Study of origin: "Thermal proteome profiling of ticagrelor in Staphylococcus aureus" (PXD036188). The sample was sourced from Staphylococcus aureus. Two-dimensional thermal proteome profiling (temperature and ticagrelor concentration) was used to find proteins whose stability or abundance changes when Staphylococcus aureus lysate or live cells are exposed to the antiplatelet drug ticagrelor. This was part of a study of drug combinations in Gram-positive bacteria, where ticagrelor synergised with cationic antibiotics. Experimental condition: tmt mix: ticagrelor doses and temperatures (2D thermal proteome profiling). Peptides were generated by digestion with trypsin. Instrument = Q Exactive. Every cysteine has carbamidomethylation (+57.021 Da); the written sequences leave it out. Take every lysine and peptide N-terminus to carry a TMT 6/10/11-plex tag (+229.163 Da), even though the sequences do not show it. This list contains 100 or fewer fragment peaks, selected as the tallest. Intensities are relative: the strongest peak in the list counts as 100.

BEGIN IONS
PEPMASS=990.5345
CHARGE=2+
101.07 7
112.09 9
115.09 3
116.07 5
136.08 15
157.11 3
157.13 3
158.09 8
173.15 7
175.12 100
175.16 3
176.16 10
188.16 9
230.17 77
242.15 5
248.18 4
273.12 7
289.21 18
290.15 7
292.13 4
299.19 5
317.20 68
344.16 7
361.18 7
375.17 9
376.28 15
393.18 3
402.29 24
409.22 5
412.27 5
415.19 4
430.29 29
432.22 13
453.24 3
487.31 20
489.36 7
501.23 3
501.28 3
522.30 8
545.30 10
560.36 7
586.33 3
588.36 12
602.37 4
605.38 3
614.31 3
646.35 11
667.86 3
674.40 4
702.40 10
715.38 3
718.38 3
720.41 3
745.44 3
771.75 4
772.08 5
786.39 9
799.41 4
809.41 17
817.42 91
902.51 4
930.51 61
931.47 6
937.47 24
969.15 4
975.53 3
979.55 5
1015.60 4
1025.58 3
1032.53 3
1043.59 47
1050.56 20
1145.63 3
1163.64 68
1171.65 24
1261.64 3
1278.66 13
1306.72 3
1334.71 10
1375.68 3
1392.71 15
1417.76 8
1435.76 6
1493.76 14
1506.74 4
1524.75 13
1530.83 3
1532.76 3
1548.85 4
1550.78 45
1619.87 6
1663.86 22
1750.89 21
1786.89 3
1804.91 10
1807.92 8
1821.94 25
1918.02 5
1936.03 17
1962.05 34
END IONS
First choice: SIGTNDLIQYTLAADR (99%)
Chemical formula: C83[13C]4H143N22[15N]O29; Precursor mass error: +0.9 ppm; Matched intensity: 77%; Backbone bonds with an ion: 15 of 15; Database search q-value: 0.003; Neutral mass: 1979.054 Da; Peptide ends: one end was not made by the enzyme
Ions assigned: y1 at 175.12; b6 at 817.42; intact tag at 230.17; b1 at 317.20; y10 at 1163.64; b7 at 930.51; b8 at 1043.59; y14 at 1550.78; b2 at 430.29; a2 at 402.29; b9 at 1171.65; y8 at 937.47; y15 at 1663.86; y9 at 1050.56; b3 at 487.31; a1 at 289.21; y7 at 809.41; y12 at 1392.71; Y immonium at 136.08; y13 at 1493.76; y11 at 1278.66; y4 at 432.22; b4 at 588.36; y6 at 646.35; y5 at 545.30; b10 at 1334.71; b5 at 702.40; R-NH3 immonium at 112.09; int. QYT-H2O at 375.17; y1-NH3 at 158.09; b11-H2O at 1417.76; y3-NH3 at 344.16; Q immonium at 101.07; y3 at 361.18; y2-NH3 at 273.12; a4 at 560.36; y2 at 290.15; b11 at 1435.76; b13 at 1619.87; b2-H2O at 412.27; int. IQ at 242.15; int. QY at 292.13; y4-NH3 at 415.19; b6-H2O at 799.41; b12 at 1548.85; a8 at 1015.60; a5 at 674.40; a7 at 902.51; y10-H2O at 1145.63; y12-NH3 at 1375.68; b12-H2O at 1530.83; y14-H2O at 1532.76; b8-H2O at 1025.58; int. QYT at 393.18; y11-NH3 at 1261.64; a10 at 1306.72; y1-H2O at 157.11